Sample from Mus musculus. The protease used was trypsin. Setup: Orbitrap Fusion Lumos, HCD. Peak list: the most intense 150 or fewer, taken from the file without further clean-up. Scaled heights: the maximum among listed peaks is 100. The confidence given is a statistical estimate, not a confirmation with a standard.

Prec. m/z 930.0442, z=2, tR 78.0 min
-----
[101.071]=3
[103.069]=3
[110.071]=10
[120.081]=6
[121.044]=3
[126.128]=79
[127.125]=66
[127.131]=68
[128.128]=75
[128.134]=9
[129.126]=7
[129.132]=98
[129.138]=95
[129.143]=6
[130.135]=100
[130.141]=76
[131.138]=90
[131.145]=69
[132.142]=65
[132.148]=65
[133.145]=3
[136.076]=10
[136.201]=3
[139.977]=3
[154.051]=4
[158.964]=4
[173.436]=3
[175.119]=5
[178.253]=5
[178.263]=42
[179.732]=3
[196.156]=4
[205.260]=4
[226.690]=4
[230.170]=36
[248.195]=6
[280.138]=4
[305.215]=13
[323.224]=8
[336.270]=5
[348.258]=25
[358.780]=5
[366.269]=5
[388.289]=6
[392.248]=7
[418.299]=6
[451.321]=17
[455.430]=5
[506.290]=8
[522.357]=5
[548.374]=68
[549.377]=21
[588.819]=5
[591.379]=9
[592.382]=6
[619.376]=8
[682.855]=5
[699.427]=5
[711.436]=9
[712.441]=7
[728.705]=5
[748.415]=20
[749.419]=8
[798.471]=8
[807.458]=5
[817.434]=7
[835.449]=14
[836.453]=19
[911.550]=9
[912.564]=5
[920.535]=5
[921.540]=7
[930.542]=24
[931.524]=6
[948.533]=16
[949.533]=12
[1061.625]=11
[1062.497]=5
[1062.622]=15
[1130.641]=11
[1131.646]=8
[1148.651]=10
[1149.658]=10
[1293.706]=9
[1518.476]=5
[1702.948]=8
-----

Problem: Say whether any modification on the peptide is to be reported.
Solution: Yes, this peptide carries a TMTpro tag on the N-terminus and a TMTpro tag on K11.

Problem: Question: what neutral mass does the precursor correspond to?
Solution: 1858.074 Da, i.e. (m/z − 1.00728) × 2.

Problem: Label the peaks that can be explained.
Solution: 451.321 is y1 +K[TMTpro], 548.374 is y2 +P, 711.436 is y3 +Y, 798.471 is y4 +S, 911.550 is y5 +L, 392.248 is b1 +[TMTpro]-S, 506.290 is b2 +N, 619.376 is b3 +L, 748.415 is b4 +E, 835.449 is b5 +S, 948.533 is b6 +I, 1061.625 is b7 +L, 1148.651 is b8 +S, 817.434 is b5-H2O, 1130.641 is b8-H2O, 1293.706 is b9-H2O, 591.379 is a3, 807.458 is a5, 920.535 is a6, 136.076 is Imm-Y, 305.215 is intact tag, 126.128 is tag reporter, 127.125 is tag reporter, 127.131 is tag reporter, 128.128 is tag reporter, 128.134 is tag reporter, 129.126 is tag reporter, 129.132 is tag reporter, 129.138 is tag reporter, 129.143 is tag reporter, 130.135 is tag reporter, 130.141 is tag reporter, 131.138 is tag reporter, 131.145 is tag reporter, 132.142 is tag reporter, 132.148 is tag reporter, 133.145 is tag reporter, 549.377 is y2 13C, 592.382 is a3 13C, 712.441 is y3 13C, 749.419 is b4 13C, 949.533 is b6 13C, 1062.622 is b7 13C, 1131.646 is b8-H2O 13C, 1149.658 is b8 13C

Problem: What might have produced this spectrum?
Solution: [TMTpro]-SNLESILSYPK[TMTpro] (0.99)

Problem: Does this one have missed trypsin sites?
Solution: No site was missed.

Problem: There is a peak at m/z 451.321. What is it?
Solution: The ion at m/z 451.321 is y1, corresponding to the last residue (K), charge 1+.

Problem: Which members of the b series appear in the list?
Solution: b1, b2, b3, b4, b5, b6, b7 and b8.

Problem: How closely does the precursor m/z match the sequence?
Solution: Calculated m/z: 930.0421; error: +2.2 ppm.